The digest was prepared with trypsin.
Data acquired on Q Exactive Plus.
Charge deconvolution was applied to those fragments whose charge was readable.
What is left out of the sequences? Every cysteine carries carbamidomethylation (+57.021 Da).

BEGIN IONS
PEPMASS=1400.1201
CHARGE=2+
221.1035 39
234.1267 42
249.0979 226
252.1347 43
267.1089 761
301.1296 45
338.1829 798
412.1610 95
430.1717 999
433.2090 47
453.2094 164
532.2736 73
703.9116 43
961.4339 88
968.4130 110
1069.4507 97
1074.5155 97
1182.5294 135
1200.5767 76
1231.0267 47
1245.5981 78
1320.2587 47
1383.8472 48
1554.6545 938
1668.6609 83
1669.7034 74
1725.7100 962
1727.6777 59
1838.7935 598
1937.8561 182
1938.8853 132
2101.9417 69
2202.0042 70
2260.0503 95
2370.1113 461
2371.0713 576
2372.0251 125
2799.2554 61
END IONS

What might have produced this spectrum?
EHYPATYVIGNPCDITGSANADDYR (confident)

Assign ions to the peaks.
249.0979  b2-H2O
267.1089  b2
301.1296  int. HY
338.1829  y2
412.1610  b3-H2O
430.1717  b3
433.2090  int. YPAT
453.2094  y3
532.2736  int. PATYV
961.4339  b8
968.4130  y9
1069.4507  y10
1074.5155  b9
1182.5294  y11
1245.5981  b11
1554.6545  y14
1668.6609  y15
1725.7100  y16
1838.7935  y17
1937.8561  y18
2202.0042  y20
2370.1113  y22

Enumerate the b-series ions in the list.
b2, b3, b8, b9 and b11.

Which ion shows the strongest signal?
That's b3 at m/z 430.1717, in other words the first 3 residues (EHY), charge 1+.

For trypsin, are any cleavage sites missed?
Zero.

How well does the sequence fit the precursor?
The deviation from the calculated m/z of 1400.1194 is +0.5 ppm.